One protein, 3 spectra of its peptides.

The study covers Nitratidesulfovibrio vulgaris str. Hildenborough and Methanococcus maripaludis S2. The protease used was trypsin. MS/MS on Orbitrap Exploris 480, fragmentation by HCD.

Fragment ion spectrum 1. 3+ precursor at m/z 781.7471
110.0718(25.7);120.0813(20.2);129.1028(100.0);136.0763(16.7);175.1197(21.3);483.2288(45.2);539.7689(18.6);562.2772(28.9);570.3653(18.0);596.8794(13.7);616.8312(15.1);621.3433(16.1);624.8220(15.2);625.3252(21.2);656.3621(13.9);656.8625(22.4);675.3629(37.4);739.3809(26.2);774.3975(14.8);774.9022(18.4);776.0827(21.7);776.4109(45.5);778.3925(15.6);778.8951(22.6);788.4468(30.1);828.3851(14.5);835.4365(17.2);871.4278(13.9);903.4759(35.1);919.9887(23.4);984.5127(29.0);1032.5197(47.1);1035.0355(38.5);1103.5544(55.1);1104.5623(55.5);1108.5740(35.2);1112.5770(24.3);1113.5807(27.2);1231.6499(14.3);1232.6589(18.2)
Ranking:
1. KFTEHDLLQKAEDIIQQMR (very strong)
Ions assigned:
110.0718(25.7) = immonium H;120.0813(20.2) = immonium F;129.1028(100.0) = n/a;136.0763(16.7) = n/a;175.1197(21.3) = y1;483.2288(45.2) = n/a;539.7689(18.6) = n/a;562.2772(28.9) = y4;570.3653(18.0) = n/a;596.8794(13.7) = n/a;616.8312(15.1) = n/a;621.3433(16.1) = n/a;624.8220(15.2) = n/a;625.3252(21.2) = n/a;656.3621(13.9) = b11²⁺;656.8625(22.4) = n/a;675.3629(37.4) = y5;739.3809(26.2) = n/a;774.3975(14.8) = n/a;774.9022(18.4) = n/a;776.0827(21.7) = n/a;776.4109(45.5) = n/a;778.3925(15.6) = b13²⁺;778.8951(22.6) = b13²⁺ 13C;788.4468(30.1) = y6;828.3851(14.5) = n/a;835.4365(17.2) = n/a;871.4278(13.9) = b7;903.4759(35.1) = y7;919.9887(23.4) = n/a;984.5127(29.0) = b8;1032.5197(47.1) = y8;1035.0355(38.5) = n/a;1103.5544(55.1) = y9;1104.5623(55.5) = y9 13C;1108.5740(35.2) = n/a;1112.5770(24.3) = b9;1113.5807(27.2) = b9 13C;1231.6499(14.3) = y10;1232.6589(18.2) = y10 13C

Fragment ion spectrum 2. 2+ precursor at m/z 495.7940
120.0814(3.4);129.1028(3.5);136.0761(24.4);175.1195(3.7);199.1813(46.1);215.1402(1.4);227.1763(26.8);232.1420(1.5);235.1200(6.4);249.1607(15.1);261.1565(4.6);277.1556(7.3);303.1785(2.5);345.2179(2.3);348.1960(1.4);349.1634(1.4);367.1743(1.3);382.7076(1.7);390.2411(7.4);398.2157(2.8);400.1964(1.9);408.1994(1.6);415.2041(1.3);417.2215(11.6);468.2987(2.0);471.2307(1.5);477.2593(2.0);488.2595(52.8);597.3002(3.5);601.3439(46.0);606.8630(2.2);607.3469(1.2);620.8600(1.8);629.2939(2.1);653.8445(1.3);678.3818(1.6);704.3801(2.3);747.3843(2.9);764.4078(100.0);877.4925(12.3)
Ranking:
1. LLYLANAGR (very strong)
Ions assigned:
120.0814(3.4) = n/a;129.1028(3.5) = n/a;136.0761(24.4) = immonium Y;175.1195(3.7) = y1;199.1813(46.1) = a2;215.1402(1.4) = n/a;227.1763(26.8) = b2;232.1420(1.5) = y2;235.1200(6.4) = n/a;249.1607(15.1) = int(LY-CO);261.1565(4.6) = n/a;277.1556(7.3) = int(LY);303.1785(2.5) = y3;345.2179(2.3) = n/a;348.1960(1.4) = int(YLA);349.1634(1.4) = n/a;367.1743(1.3) = n/a;382.7076(1.7) = y7²⁺;390.2411(7.4) = b3;398.2157(2.8) = n/a;400.1964(1.9) = y4-NH3;408.1994(1.6) = n/a;415.2041(1.3) = n/a;417.2215(11.6) = y4;468.2987(2.0) = n/a;471.2307(1.5) = y5-NH3;477.2593(2.0) = n/a;488.2595(52.8) = y5;597.3002(3.5) = n/a;601.3439(46.0) = y6;606.8630(2.2) = n/a;607.3469(1.2) = n/a;620.8600(1.8) = n/a;629.2939(2.1) = n/a;653.8445(1.3) = n/a;678.3818(1.6) = n/a;704.3801(2.3) = n/a;747.3843(2.9) = y7-NH3;764.4078(100.0) = y7;877.4925(12.3) = y8

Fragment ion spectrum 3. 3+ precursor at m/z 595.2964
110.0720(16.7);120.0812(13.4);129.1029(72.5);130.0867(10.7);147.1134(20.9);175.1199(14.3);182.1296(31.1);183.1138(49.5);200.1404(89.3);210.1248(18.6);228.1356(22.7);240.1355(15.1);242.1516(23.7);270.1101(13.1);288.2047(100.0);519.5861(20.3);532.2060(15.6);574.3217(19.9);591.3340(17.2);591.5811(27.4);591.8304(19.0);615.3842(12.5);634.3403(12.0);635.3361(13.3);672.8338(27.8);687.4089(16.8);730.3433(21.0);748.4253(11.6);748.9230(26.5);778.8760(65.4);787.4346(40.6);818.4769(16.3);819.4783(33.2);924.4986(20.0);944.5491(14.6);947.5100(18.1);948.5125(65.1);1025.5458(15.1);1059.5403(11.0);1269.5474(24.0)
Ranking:
1. QVPDGFDTHGDIVDLR (very strong)
Ions assigned:
110.0720(16.7) = immonium H;120.0812(13.4) = immonium F;129.1029(72.5) = n/a;130.0867(10.7) = n/a;147.1134(20.9) = n/a;175.1199(14.3) = y1;182.1296(31.1) = n/a;183.1138(49.5) = n/a;200.1404(89.3) = a2;210.1248(18.6) = b2-H2O;228.1356(22.7) = b2;240.1355(15.1) = n/a;242.1516(23.7) = n/a;270.1101(13.1) = int(PDG);288.2047(100.0) = y2;519.5861(20.3) = y14³⁺;532.2060(15.6) = int(PDGFD);574.3217(19.9) = n/a;591.3340(17.2) = n/a;591.5811(27.4) = n/a;591.8304(19.0) = n/a;615.3842(12.5) = y5;634.3403(12.0) = n/a;635.3361(13.3) = n/a;672.8338(27.8) = y12²⁺;687.4089(16.8) = n/a;730.3433(21.0) = y13²⁺;748.4253(11.6) = n/a;748.9230(26.5) = n/a;778.8760(65.4) = y14²⁺;787.4346(40.6) = y7;818.4769(16.3) = n/a;819.4783(33.2) = n/a;924.4986(20.0) = y8;944.5491(14.6) = n/a;947.5100(18.1) = n/a;948.5125(65.1) = n/a;1025.5458(15.1) = y9;1059.5403(11.0) = n/a;1269.5474(24.0) = n/a

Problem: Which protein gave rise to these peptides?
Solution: Damage-control phosphatase ARMT1-like metal-binding domain-containing protein (DVU_1887, Q72AV3, Nitratidesulfovibrio vulgaris).

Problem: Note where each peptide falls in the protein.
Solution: QVPDGFDTHGDIVDLR (175-190), LLYLANAGR (201-209), KFTEHDLLQKAEDIIQQMR (405-423).

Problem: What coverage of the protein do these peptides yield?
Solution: The peptides include 44 of the 580 residues of the protein (8%).